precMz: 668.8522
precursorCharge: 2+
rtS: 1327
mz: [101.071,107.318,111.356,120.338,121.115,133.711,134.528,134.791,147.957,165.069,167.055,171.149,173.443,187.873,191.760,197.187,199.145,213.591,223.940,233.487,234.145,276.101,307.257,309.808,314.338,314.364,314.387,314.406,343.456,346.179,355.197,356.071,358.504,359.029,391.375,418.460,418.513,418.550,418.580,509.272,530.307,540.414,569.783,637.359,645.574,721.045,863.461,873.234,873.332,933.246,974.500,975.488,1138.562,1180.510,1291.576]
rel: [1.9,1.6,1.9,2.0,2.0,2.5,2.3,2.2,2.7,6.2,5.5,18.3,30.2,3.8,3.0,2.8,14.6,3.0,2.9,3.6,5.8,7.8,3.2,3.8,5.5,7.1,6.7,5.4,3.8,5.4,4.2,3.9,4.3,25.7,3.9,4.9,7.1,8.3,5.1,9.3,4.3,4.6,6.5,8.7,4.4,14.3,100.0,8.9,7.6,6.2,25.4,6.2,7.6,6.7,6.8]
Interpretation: VVM(ox)QPEKFQSK
Certainty: 99%
Runners-up: none
Formula: C59H97N15O18S | Error: +3.1 ppm | Matched intensity: 48% | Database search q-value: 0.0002 | Protein: Protein disulfide-isomerase A4 (PDIA4, P13667) | Protein positions: 356-366 | Protein's organism: Homo sapiens
What each peak is: 234.145 y2 | 509.272 y4 | 637.359 y5 | 863.461 y7 | 1138.562 y9 | 569.783 y9^2+ | 199.145 b2 | 346.179 b3 | 975.488 b8 | 974.500 y8-NH3 | 171.149 a2 | 276.101 int(M(ox)Q) | 355.197 int(PEK) | 101.071 imm Q

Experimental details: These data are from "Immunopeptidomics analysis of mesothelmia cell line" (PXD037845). Sample from Homo sapiens. A protease was not used on the sample before the peptides were measured. Instrument for these spectra: Orbitrap Fusion.